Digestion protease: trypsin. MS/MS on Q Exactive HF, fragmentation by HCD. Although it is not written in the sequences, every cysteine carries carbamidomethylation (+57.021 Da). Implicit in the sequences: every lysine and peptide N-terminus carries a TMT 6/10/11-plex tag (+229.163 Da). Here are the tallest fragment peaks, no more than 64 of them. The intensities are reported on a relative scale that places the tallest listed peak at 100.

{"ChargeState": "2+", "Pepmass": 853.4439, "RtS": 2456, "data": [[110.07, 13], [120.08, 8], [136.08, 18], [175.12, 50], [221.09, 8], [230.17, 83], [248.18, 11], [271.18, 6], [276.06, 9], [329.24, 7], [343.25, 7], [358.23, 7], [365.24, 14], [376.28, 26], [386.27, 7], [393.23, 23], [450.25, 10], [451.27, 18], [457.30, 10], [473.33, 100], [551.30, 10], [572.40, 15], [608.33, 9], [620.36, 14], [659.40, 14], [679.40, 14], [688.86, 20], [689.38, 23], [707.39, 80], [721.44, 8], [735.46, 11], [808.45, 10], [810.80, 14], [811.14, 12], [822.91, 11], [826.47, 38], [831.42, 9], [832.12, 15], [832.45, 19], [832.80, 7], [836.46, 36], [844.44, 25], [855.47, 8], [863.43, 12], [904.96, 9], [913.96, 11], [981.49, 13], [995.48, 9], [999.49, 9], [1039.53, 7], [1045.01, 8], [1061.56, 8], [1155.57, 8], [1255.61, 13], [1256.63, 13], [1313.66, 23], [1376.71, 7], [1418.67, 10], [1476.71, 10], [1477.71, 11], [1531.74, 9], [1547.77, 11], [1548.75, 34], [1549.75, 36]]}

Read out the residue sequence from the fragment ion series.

The precursor at m/z 853.4439, charge 2+, has a neutral mass of 1704.873 Da.

Take water plus a proton (19.018) as the start and read the y series from the C-terminus:
y1 175.12: +156.10 = R
y3 451.27: +276.15 = a gap that fits L/I + Y (order open)
y 999.49: +548.22 = a gap (residues unknown)
y 1155.57: +156.08 = a gap that fits G + V (order open)
y 1256.63: +101.06 = T
y 1313.66: +57.03 = G
From the last y ion up to MH+: 392.22 = Y with the terminal +229.16

b ions, from the N-terminus, starting at a proton (1.007):
b1 393.23: +392.22 = Y with the terminal +229.16
b2 450.25: +57.02 = G
b3 551.30: +101.05 = T
b4 608.33: +57.03 = G
b5 707.39: +99.06 = V
b 1039.53: +332.14 = a gap (residues unknown)
b 1255.61: +216.08 = a gap that fits D + T, or E + S (order open)
b 1418.67: +163.06 = Y
From the final b ion to the full peptide (MH+, water subtracted): 269.20 = a gap that fits L/I + R (order open)

Across the two ladders, b 1418.67 to the complement of y 175.12: 113.10 = L/I

These singly charged ions give only part of the sequence: YGTGV<gap 332.14><gap 216.08>YLR. Read L as L or I.

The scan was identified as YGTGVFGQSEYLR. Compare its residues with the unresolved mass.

The gap of 332.14 is FGQ, calculated 332.148.
The gap of 216.08 is SE, calculated 216.075.
Peptide mass: 1704.867 Da (calculated).

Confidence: almost certain
Matched peaks: immonium F 120.08; immonium Y 136.08; y1 175.12; cleaved tag 230.17; y2-17 271.18; a1 365.24; b1 393.23; b2 450.25; y3 451.27; b3 551.30; b4 608.33; a5 679.40; b5-18 689.38; b5 707.39; prec-18(2+) 844.44; y8-18 981.49; y8 999.49; b8 1039.53; y10 1155.57; b10 1255.61; y11 1256.63; y12 1313.66; b11 1418.67